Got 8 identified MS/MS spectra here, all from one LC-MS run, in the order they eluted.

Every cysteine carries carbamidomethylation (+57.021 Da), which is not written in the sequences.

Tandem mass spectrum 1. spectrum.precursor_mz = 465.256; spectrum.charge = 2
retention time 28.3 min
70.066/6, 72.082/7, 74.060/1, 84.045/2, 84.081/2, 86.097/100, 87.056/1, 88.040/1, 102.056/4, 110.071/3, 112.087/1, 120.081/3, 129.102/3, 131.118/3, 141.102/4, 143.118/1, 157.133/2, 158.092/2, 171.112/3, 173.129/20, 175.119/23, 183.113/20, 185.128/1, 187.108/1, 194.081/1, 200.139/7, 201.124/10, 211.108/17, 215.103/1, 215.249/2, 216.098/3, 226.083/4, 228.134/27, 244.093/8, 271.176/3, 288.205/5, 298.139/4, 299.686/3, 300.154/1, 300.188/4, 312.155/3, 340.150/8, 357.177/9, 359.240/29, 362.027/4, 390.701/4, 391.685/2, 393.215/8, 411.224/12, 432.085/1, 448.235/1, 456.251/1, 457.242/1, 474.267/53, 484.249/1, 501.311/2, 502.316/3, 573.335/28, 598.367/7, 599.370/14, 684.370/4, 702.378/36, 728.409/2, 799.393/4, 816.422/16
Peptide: LNEVDAIR (confidence 0.99)
Molecular formula: C39H68N12O14; Theoretical neutral mass: 928.4978 Da; Intensity explained: 72%; Precursor neutral mass: 928.497 Da
Assigned peaks: 175.12 = y1 | 288.21 = y2 | 359.24 = y3 | 474.27 = y4 | 573.34 = y5 | 702.38 = y6 | 816.42 = y7 | 228.13 = b2 | 357.18 = b3 | 158.09 = y1-NH3 | 271.18 = y2-NH3 | 457.24 = y4-NH3 | 684.37 = y6-H2O | 799.39 = y7-NH3 | 211.11 = b2-NH3 | 340.15 = b3-NH3 | 200.14 = a2 | 157.13 = internal AI-CO | 185.13 = internal AI | 187.11 = internal VD-CO | 215.10 = internal VD | 216.10 = internal NE-CO | 226.08 = internal NE-H2O | 244.09 = internal NE | 300.15 = internal DAI | 72.08 = imm(V) | 84.05 = imm(E-H2O) | 86.10 = imm(L/I) | 87.06 = imm(N) | 88.04 = imm(D) | 102.06 = imm(E) | 112.09 = imm(R-NH3)

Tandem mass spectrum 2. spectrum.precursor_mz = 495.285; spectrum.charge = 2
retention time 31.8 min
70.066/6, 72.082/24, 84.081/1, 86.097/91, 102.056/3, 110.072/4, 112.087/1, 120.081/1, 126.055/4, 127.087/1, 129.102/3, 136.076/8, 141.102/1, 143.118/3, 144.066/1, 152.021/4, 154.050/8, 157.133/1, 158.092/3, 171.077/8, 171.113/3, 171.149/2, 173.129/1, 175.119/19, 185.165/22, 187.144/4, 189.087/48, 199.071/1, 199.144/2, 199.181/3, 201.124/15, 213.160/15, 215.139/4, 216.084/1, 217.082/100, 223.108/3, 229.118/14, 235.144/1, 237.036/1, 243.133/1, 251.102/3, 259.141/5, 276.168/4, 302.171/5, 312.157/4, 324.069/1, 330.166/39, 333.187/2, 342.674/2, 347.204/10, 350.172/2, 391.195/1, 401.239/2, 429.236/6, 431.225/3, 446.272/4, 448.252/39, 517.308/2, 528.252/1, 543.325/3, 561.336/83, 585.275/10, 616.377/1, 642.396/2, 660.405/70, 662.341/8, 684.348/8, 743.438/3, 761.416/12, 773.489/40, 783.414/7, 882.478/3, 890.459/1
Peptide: SEIVLTATR (confidence 0.99)
Molecular formula: C42H76N12O15; Theoretical neutral mass: 988.5553 Da; Intensity explained: 79%; Precursor neutral mass: 988.555 Da
Assigned peaks: 175.12 = y1 | 276.17 = y2 | 347.20 = y3 | 448.25 = y4 | 561.34 = y5 | 660.41 = y6 | 773.49 = y7 | 217.08 = b2 | 330.17 = b3 | 429.24 = b4 | 158.09 = y1-NH3 | 259.14 = y2-NH3 | 431.23 = y4-NH3 | 543.33 = y5-H2O | 642.40 = y6-H2O | 199.07 = b2-H2O | 312.16 = b3-H2O | 189.09 = a2 | 302.17 = a3 | 401.24 = a4 | 185.17 = internal IV-CO | 187.14 = internal LT-CO | 213.16 = internal IV | 215.14 = internal LT | 243.13 = internal EI | 72.08 = imm(V) | 86.10 = imm(L/I) | 102.06 = imm(E) | 112.09 = imm(R-NH3)
Further peaks fit a co-eluting peptide: VEVTDLASR/2 at m/z 495.27, with 229.12 = b2 | 333.19 = y3 | 446.27 = y4 | 761.42 = y7 | 890.46 = y8

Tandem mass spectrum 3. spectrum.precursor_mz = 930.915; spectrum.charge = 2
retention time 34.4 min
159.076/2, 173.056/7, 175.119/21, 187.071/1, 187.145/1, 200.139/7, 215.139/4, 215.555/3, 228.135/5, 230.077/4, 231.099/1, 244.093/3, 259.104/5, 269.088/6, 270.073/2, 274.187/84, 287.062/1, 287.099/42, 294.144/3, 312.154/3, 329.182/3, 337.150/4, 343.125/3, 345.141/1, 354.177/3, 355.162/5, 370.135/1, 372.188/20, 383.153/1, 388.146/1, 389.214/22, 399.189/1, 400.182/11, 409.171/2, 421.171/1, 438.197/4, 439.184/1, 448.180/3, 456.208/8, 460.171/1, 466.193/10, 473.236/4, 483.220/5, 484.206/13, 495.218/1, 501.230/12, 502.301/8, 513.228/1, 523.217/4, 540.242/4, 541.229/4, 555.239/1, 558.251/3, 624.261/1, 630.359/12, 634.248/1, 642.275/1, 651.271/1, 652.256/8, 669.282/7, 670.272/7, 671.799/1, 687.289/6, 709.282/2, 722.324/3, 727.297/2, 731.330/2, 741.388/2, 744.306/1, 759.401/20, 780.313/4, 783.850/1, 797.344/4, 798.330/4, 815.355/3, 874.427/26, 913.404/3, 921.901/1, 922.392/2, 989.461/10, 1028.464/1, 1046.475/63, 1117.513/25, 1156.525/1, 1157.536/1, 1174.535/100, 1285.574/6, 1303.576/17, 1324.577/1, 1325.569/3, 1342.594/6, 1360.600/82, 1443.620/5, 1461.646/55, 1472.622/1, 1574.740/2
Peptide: GDNLTGEGAGDDEQIDVR (confidence 0.99)
Molecular formula: C73H117N23O34; Theoretical neutral mass: 1859.8133 Da; Intensity explained: 88%; Precursor neutral mass: 1859.815 Da
Assigned peaks: 175.12 = y1 | 274.19 = y2 | 389.21 = y3 | 502.30 = y4 | 630.36 = y5 | 759.40 = y6 | 874.43 = y7 | 989.46 = y8 | 1046.48 = y9 | 1117.51 = y10 | 1174.54 = y11 | 1303.58 = y12 | 1360.60 = y13 | 1461.65 = y14 | 731.33 = y14^2+ | 1574.74 = y15 | 173.06 = b2 | 287.10 = b3 | 400.18 = b4 | 501.23 = b5 | 558.25 = b6 | 687.29 = b7 | 815.36 = b9 | 1472.62 = b15 | 372.19 = y3-NH3 | 741.39 = y6-H2O | 1028.46 = y9-H2O | 1156.53 = y11-H2O | 1285.57 = y12-H2O | 1342.59 = y13-H2O | 671.80 = y13-H2O^2+ | 722.32 = y14-H2O^2+ | 269.09 = b3-H2O | 270.07 = b3-NH3 | 383.15 = b4-NH3 | 483.22 = b5-H2O | 484.21 = b5-NH3 | 540.24 = b6-H2O | 541.23 = b6-NH3 | 669.28 = b7-H2O | 670.27 = b7-NH3 | 797.34 = b9-H2O | 798.33 = b9-NH3 | 259.10 = a3 | 473.24 = a5 | 921.90 = parent-H2O^2+ | 922.39 = parent-NH3^2+ | 159.08 = internal TG | 187.07 = internal GE | 187.15 = internal LT-CO | 200.14 = internal NL-CO | 215.14 = internal LT | 228.14 = internal NL | 230.08 = internal DN | 244.09 = internal GEG | 329.18 = internal NLT | 345.14 = internal TGEG | 1157.54 = y11-H2O iso1

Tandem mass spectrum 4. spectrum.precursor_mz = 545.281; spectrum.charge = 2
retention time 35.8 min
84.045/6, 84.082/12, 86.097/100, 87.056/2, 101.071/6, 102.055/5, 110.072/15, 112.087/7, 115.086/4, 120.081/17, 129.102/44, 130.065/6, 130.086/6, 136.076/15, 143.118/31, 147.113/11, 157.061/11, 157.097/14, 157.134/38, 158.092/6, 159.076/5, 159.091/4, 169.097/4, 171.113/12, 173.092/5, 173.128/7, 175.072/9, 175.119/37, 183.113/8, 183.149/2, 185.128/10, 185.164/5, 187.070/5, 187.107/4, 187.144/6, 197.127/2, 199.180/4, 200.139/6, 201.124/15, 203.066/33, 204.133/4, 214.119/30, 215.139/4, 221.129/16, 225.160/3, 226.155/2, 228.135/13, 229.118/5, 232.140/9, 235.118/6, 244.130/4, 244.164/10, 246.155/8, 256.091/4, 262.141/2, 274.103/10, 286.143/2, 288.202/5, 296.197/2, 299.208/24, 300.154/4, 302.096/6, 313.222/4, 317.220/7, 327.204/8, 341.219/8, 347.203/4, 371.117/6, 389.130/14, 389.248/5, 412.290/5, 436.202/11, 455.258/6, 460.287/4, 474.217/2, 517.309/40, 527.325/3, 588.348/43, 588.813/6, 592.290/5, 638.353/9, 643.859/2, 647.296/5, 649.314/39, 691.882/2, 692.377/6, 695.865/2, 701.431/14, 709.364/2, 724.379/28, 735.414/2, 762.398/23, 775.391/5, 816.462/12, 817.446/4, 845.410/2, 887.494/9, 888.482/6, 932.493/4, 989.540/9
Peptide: SDADLAGLTAR (confidence 0.99)
Molecular formula: C44H76N14O18; Theoretical neutral mass: 1088.5462 Da; Intensity explained: 34%; Precursor neutral mass: 1088.547 Da
Assigned peaks: 175.12 = y1 | 246.16 = y2 | 347.20 = y3 | 460.29 = y4 | 517.31 = y5 | 588.35 = y6 | 701.43 = y7 | 816.46 = y8 | 887.49 = y9 | 203.07 = b2 | 274.10 = b3 | 389.13 = b4 | 158.09 = y1-NH3 | 256.09 = b3-H2O | 371.12 = b4-H2O | 175.07 = a2 | 300.15 = internal ADL | 302.10 = internal DAD | 86.10 = imm(L/I) | 112.09 = imm(R-NH3)

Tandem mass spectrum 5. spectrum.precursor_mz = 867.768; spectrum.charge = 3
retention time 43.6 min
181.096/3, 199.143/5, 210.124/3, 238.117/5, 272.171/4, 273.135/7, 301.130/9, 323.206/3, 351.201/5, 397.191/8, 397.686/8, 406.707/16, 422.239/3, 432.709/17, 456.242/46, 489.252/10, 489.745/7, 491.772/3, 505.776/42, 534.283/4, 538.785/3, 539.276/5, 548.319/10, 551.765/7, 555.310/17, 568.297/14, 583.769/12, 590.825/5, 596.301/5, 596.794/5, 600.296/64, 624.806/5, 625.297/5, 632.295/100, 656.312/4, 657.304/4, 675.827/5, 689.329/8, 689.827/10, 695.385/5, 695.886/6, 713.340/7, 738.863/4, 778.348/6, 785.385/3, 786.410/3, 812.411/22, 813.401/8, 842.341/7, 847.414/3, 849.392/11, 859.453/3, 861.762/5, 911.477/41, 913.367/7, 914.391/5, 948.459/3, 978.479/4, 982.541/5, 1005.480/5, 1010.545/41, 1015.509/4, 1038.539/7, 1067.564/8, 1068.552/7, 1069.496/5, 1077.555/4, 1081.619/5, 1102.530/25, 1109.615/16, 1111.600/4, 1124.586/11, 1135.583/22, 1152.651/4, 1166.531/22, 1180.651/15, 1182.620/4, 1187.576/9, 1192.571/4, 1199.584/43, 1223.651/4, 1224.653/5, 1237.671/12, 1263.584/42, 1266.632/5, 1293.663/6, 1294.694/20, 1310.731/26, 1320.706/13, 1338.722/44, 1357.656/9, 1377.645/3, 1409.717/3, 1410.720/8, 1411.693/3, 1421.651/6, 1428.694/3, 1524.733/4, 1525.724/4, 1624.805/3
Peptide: CRPGELVVVVAGTPPGVAGM(ox)TNTM(ox)R (confidence 0.90)
Molecular formula: C108H185N33O35S3; Theoretical neutral mass: 2600.2873 Da; Intensity explained: 65%; Precursor neutral mass: 2600.282 Da
Assigned peaks: 1166.53 = y11 | 583.77 = y11^2+ | 1263.58 = y12 | 632.30 = y12^2+ | 1421.65 = y14 | 713.34 = b6 | 812.41 = b7 | 406.71 = b7^2+ | 911.48 = b8 | 456.24 = b8^2+ | 1010.55 = b9 | 505.78 = b9^2+ | 1109.62 = b10 | 555.31 = b10^2+ | 1180.65 = b11 | 590.83 = b11^2+ | 1237.67 = b12 | 1338.72 = b13 | 778.35 = y7-CH4SO | 849.39 = y8-CH4SO | 948.46 = y9-CH4SO | 1005.48 = y10-CH4SO | 1102.53 = y11-CH4SO | 1199.58 = y12-CH4SO | 600.30 = y12-CH4SO^2+ | 1357.66 = y14-CH4SO | 1428.69 = y15-CH4SO | 1320.71 = b13-H2O | 1081.62 = a10 | 1152.65 = a11 | 1310.73 = a13 | 861.76 = parent-H2O^3+ | 199.14 = internal VV | 351.20 = internal PPGV | 422.24 = internal PPGVA

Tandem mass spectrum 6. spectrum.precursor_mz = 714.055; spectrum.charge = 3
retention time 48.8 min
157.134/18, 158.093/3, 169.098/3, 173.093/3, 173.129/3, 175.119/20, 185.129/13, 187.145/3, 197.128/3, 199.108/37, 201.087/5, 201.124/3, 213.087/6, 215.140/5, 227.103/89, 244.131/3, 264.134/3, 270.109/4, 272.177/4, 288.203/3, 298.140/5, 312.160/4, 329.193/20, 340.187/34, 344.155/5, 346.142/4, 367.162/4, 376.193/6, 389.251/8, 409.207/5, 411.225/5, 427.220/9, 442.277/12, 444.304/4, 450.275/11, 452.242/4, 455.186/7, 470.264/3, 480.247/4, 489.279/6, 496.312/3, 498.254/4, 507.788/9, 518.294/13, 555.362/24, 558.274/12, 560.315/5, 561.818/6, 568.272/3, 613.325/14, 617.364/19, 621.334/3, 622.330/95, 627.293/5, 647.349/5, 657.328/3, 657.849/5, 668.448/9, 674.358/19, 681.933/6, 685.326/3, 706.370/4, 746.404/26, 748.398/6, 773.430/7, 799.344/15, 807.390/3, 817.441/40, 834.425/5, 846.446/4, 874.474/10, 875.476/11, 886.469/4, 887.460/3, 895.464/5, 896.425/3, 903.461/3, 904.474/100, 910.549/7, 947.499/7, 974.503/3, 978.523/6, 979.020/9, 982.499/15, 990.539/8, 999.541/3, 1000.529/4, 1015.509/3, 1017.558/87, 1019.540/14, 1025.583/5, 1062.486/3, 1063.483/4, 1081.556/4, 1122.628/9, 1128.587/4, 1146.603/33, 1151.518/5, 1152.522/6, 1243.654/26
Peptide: ALAADRTFTAPDGGQILLPGR (confidence 0.90)
Molecular formula: C94H154N28O29; Theoretical neutral mass: 2139.1437 Da; Intensity explained: 15%; Precursor neutral mass: 2139.143 Da
Assigned peaks: 175.12 = y1 | 329.19 = y3 | 442.28 = y4 | 555.36 = y5 | 668.45 = y6 | 910.55 = y9 | 1025.58 = y10 | 1122.63 = y11 | 561.82 = y11^2+ | 978.52 = y19^2+ | 185.13 = b2 | 846.45 = b8 | 947.50 = b9 | 158.09 = y1-NH3 | 1000.53 = b10-H2O | 157.13 = a2 | 979.02 = y19^2+ iso1
Further peaks fit a co-eluting peptide: VDMVSFTGSTGIGR/2 at m/z 713.85, with 346.14 = b3 | 647.35 = y7 | 748.40 = y8 | 895.46 = y9 | 982.50 = y10

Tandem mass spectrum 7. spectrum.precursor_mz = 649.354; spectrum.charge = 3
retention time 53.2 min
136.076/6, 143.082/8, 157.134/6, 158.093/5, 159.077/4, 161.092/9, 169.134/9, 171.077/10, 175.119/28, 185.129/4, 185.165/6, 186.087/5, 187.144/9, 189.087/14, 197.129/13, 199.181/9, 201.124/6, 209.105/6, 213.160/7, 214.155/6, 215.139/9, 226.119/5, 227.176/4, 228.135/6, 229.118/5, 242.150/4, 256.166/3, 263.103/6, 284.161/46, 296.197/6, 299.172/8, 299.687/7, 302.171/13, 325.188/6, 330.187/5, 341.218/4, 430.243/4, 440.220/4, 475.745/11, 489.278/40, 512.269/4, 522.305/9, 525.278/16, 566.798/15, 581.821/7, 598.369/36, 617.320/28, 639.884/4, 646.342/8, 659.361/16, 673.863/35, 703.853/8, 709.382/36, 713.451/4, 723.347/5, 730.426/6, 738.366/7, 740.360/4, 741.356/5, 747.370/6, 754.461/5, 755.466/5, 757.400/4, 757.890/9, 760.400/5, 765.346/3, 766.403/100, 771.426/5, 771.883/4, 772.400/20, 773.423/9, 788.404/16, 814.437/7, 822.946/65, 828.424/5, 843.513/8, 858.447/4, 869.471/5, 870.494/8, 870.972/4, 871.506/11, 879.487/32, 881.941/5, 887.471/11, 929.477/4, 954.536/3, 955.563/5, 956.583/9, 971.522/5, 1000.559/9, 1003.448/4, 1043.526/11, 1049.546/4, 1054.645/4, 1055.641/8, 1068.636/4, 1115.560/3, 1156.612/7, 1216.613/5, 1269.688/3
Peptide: STLLNALTGFRPADSGAVR (confidence 0.99)
Molecular formula: C84H140N26O27; Theoretical neutral mass: 1945.0381 Da; Intensity explained: 58%; Precursor neutral mass: 1945.040 Da
Assigned peaks: 175.12 = y1 | 489.28 = y5 | 772.40 = y8 | 566.80 = y11^2+ | 617.32 = y12^2+ | 673.86 = y13^2+ | 709.38 = y14^2+ | 766.40 = y15^2+ | 822.95 = y16^2+ | 879.49 = y17^2+ | 189.09 = b2 | 302.17 = b3 | 158.09 = y1-NH3 | 1115.56 = y11-NH3 | 1216.61 = y12-NH3 | 757.40 = y15-H2O^2+ | 757.89 = y15-NH3^2+ | 814.44 = y16-NH3^2+ | 870.97 = y17-NH3^2+ | 171.08 = b2-H2O | 284.16 = b3-H2O | 512.27 = b5-NH3 | 828.42 = b17-NH3^2+ | 161.09 = a2 | 157.13 = internal AL-CO | 159.08 = internal TG | 185.13 = internal AL | 186.09 = internal NA | 187.14 = internal TL-CO | 197.13 = internal TL-H2O | 199.18 = internal LL-CO | 215.14 = internal TL | 227.18 = internal LL | 228.14 = internal LN | 299.17 = internal LNA | 341.22 = internal LLN

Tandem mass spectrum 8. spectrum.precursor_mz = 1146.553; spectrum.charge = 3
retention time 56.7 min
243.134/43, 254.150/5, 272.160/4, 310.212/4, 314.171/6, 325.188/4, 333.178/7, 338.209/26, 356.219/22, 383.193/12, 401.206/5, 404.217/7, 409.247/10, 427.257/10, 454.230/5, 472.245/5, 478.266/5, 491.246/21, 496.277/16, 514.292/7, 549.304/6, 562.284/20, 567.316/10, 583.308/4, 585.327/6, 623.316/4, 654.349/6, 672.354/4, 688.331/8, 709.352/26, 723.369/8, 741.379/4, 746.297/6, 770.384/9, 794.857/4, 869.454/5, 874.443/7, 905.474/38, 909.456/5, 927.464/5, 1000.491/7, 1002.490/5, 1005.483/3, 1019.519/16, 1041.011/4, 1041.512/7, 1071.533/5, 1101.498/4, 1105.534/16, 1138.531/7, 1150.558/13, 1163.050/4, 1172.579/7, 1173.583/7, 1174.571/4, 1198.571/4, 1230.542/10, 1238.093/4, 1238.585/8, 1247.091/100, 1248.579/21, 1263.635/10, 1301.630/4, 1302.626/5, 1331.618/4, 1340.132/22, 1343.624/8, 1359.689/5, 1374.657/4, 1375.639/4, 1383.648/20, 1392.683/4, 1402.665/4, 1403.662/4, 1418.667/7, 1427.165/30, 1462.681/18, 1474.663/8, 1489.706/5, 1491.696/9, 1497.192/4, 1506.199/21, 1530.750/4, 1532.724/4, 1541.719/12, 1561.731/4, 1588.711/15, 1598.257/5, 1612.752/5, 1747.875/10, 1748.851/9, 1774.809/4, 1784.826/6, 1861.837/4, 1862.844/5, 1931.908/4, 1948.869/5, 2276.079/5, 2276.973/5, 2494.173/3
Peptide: EILASASSWPADEAFDRQAEIMNPVFASADAK (confidence 0.99)
Molecular formula: C151H229N39O51S; Theoretical neutral mass: 3436.6245 Da; Intensity explained: 69%; Precursor neutral mass: 3436.637 Da
Assigned peaks: 333.18 = y3 | 404.22 = y4 | 491.25 = y5 | 562.28 = y6 | 709.35 = y7 | 905.47 = y9 | 1019.52 = y10 | 1150.56 = y11 | 1263.64 = y12 | 1392.68 = y13 | 1747.88 = y16 | 874.44 = y16^2+ | 1041.01 = y19^2+ | 1105.53 = y20^2+ | 1163.05 = y21^2+ | 1198.57 = y22^2+ | 1247.09 = y23^2+ | 1340.13 = y24^2+ | 1383.65 = y25^2+ | 1427.17 = y26^2+ | 1462.68 = y27^2+ | 1506.20 = y28^2+ | 1541.72 = y29^2+ | 1598.26 = y30^2+ | 243.13 = b2 | 356.22 = b3 | 427.26 = b4 | 514.29 = b5 | 585.33 = b6 | 672.35 = b7 | 1002.49 = y10-NH3 | 623.32 = y12-H2O^2+ | 688.33 = y13-NH3^2+ | 1238.09 = y23-H2O^2+ | 1238.59 = y23-NH3^2+ | 1331.62 = y24-NH3^2+ | 1497.19 = y28-H2O^2+ | 1532.72 = y29-H2O^2+ | 338.21 = b3-H2O | 409.25 = b4-H2O | 496.28 = b5-H2O | 567.32 = b6-H2O | 654.35 = b7-H2O | 741.38 = b8-H2O | 927.46 = b9-H2O | 254.15 = internal LAS-H2O | 272.16 = internal LAS | 314.17 = internal AEI | 1041.51 = y19^2+ iso1
Further peaks fit a co-eluting peptide: IVNGAGGTEIARYDLTEDASTETAMVFGEVYR/3 at m/z 1145.88, with 770.38 = y6 | 869.45 = y7 | 1000.49 = y8 | 1071.53 = y9 | 1172.58 = y10 | 1301.63 = y11 | 1402.67 = y12 | 1489.71 = y13

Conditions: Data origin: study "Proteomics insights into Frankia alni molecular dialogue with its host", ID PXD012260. The sample derives from Frankia alni ACN14a. Proteomic profiling of the nitrogen-fixing actinobacterium Frankia alni ACN14a to define proteins involved in its molecular dialogue with its actinorhizal plant host. Recorded for this sample: strain: ACN14a. The enzyme used for digestion was trypsin. The mass spectrometer was Q Exactive.